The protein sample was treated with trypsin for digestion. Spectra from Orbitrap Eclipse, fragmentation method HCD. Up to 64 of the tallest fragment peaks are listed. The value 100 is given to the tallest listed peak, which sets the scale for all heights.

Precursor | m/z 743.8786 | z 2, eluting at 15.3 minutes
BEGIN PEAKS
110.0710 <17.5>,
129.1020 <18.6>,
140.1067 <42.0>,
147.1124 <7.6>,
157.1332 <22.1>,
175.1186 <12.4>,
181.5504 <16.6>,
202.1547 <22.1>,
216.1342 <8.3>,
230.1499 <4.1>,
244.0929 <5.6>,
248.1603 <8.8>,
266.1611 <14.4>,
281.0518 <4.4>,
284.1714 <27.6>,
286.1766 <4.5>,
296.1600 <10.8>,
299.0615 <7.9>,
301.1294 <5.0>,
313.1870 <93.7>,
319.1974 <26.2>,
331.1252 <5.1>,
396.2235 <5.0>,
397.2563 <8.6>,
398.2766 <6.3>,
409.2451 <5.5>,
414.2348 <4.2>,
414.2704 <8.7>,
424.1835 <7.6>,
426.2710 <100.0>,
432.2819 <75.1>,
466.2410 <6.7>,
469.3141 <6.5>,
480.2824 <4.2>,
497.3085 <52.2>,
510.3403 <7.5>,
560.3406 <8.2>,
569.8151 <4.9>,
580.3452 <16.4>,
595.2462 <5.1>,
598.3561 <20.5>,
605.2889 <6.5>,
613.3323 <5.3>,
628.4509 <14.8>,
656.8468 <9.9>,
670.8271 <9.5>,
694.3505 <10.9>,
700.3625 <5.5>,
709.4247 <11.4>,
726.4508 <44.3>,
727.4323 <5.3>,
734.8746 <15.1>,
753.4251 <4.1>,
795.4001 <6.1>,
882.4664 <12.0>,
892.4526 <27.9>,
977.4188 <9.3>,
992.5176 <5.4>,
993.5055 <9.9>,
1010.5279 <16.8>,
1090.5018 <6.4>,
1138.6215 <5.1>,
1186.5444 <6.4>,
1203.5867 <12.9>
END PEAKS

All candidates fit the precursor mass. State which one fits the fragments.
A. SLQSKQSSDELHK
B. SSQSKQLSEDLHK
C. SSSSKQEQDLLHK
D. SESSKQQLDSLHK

Final answer: C, SSSSKQEQDLLHK.

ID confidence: 0.99
Fragment ions:
284.1714: y2
129.1020: y1-H2O
110.0710: immonium H
1010.5279: y8
734.8746: parent-H2O^2
266.1611: y2-H2O
1203.5867: b11
882.4664: y7
993.5055: y8-NH3
656.8468: y11^2
670.8271: b12^2
977.4188: b9
397.2563: y3
147.1124: y1
510.3403: y4
605.2889: b6
1090.5018: b10
244.0929: b3-H2O
700.3625: y12^2
992.5176: y8-H2O
613.3323: y10^2
331.1252: b4-H2O
1138.6215: y9
569.8151: y9^2
753.4251: y6